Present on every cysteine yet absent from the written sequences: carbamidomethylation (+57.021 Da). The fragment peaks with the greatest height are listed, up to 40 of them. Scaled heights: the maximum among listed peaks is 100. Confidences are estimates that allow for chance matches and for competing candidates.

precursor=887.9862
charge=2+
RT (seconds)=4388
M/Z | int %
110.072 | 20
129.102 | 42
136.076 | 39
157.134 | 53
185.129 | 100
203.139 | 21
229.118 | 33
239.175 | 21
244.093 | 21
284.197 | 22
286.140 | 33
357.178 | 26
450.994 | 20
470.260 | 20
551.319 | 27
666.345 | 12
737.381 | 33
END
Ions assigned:
y(4) 551.319
y(5) +D 666.345
y(6) +A 737.381
b(2) +AL 185.129
b(3) +V 284.197
b(5) +EG 470.260
y(1)-H2O 129.102
a(2) 157.134
internal VE 229.118
internal DQ 244.093
internal VEG 286.140
internal DQL 357.178
imm(Y) 136.076
Peptide call: ALVEGVDQLLADYQIK (prob. 90%)
Modifications: none | Mass error: +3.7 ppm | Bonds covered: 6 of 15 | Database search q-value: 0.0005 | From protein: Complement C5 (C5, A0A9L0RMF3) | Protein positions: 1441-1456 | Taxon: Equus caballus

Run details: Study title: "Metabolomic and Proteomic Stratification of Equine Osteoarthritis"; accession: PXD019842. This one is from Equus caballus. Proteolytic enzyme: trypsin. The instrument was Q Exactive.